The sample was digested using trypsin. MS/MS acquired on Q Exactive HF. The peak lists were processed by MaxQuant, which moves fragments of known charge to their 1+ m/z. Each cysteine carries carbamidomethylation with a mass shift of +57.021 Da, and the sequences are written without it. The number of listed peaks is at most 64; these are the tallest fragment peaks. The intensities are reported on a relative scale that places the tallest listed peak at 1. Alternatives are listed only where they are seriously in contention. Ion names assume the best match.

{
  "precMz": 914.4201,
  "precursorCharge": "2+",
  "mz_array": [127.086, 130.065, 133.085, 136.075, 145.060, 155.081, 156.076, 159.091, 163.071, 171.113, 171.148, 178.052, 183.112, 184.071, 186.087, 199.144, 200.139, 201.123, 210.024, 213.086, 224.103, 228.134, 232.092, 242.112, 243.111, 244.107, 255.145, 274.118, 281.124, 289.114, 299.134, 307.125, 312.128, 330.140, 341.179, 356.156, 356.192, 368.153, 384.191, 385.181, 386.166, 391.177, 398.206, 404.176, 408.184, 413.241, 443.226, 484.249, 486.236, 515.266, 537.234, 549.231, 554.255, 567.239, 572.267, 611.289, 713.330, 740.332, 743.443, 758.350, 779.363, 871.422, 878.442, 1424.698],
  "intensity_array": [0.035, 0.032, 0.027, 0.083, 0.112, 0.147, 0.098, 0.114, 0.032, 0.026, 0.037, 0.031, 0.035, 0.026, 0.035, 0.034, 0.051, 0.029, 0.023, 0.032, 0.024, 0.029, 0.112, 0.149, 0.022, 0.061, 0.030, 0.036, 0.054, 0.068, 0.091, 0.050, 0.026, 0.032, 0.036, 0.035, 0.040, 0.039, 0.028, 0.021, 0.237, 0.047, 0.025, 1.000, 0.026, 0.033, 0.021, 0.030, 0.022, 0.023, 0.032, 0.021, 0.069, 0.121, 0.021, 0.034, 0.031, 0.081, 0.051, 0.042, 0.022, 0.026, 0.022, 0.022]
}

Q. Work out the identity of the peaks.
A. 163.071 is y2 +GS, 307.125 is y4 +GS, 404.176 is y5 +P, 567.239 is y6 +Y, 145.060 is b2 +SG, 330.140 is b4 +QG, 443.226 is b5 +L, 572.267 is b6 +E, 758.350 is b7 +W, 871.422 is b8 +I, 232.092 is y3-H2O, 289.114 is y4-H2O, 386.166 is y5-H2O, 549.231 is y6-H2O, 312.128 is b4-H2O, 554.255 is b6-H2O, 740.332 is b7-H2O, 127.086 is int. PG-CO, 155.081 is int. PG, 171.113 is int. GL, 186.087 is int. GQ, 224.103 is int. PGS-H2O, 242.112 is int. PGS, 244.107 is int. GW, 299.134 is int. PGSG, 356.192 is int. GQGL, 391.177 is int. GWF, 486.236 is int. GLEW, 136.075 is Imm-Y, 159.091 is Imm-W

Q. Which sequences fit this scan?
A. SGQGLEWIGWFYPGSGS
Confidence in the match: very high

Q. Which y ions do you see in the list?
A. y2, y4, y5 and y6.

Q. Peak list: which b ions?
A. b2, b4, b5, b6, b7 and b8.

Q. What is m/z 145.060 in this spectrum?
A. m/z: 145.060 | Ion: b2 | Description: the first 2 residues (SG), charge 1+

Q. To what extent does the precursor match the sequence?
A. Calc. m/z 914.4205, error -0.4 ppm.